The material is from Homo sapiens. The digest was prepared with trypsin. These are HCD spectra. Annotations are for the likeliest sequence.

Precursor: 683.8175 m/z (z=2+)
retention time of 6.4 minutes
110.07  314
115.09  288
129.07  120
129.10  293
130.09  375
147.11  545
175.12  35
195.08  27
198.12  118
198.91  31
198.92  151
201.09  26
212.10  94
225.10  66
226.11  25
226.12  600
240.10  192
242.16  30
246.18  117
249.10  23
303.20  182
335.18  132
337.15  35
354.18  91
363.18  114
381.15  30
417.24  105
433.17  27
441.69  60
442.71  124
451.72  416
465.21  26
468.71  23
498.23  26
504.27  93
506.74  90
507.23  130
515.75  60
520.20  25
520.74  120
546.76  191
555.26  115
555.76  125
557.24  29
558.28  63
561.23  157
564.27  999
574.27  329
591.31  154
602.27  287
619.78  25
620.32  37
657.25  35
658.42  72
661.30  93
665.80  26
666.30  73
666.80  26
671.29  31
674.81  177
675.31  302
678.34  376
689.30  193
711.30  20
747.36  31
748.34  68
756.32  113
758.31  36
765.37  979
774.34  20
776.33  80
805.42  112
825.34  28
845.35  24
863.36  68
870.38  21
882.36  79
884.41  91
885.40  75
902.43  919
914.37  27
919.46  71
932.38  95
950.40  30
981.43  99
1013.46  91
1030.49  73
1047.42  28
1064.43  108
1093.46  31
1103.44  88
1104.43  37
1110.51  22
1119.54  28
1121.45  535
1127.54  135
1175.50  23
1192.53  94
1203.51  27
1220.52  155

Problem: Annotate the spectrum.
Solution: y11^2 (564.27) | y8 (765.37) | y9 (902.43) | internal-QP (226.12) | y1 (147.11) | b11 (1121.45) | y9^2 (451.72) | y7 (678.34) | y1-NH3 (130.09) | a5 (574.27) | imm(H) (110.07) | prec-NH3^2 (675.31) | y1-H2O (129.10) | b5 (602.27) | b6 (689.30) | b2 (240.10) | y3 (303.20) | prec-H2O^2 (674.81) | b11^2 (561.23) | b12 (1220.52) | y6 (591.31) | y11 (1127.54) | y10-NH3^2 (507.23) | y11-NH3^2 (555.76) | y9-H2O^2 (442.71) | internal-QP-CO (198.12) | y2 (246.18) | y11-H2O^2 (555.26) | internal-PQH (363.18) | b10 (1064.43) | y4 (417.24) | b9-H2O (932.38) | a12 (1192.53) | a2 (212.10) | y5 (504.27) | a6 (661.30) | y10-NH3 (1013.46) | internal-QPQ (354.18) | y9-H2O (884.41) | y10-H2O^2 (506.74) | b11-H2O (1103.44) | b7 (776.33) | y9-NH3 (885.40) | y10 (1030.49) | y8-NH3 (748.34) | b8 (863.36) | internal-HS (225.10) | y10^2 (515.75) | b11-NH3 (1104.43) | b7-H2O (758.31) | b3 (337.15) | a11 (1093.46) | b6-H2O (671.29) | y8-H2O (747.36) | b9 (950.40) | b12-NH3 (1203.51) | b4 (465.21) | y12-NH3^2 (619.78) | b8-H2O (845.35) | y11-NH3 (1110.51)

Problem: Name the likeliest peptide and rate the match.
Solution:
1) [Gln->pyro-Glu]-QQPQHSSSSNGVK (confidence 0.99)

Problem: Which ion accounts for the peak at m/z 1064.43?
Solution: That's b10 at m/z 1064.43, in other words the first 10 residues (QQPQHSSSSN), charge 1+.

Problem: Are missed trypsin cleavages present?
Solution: None.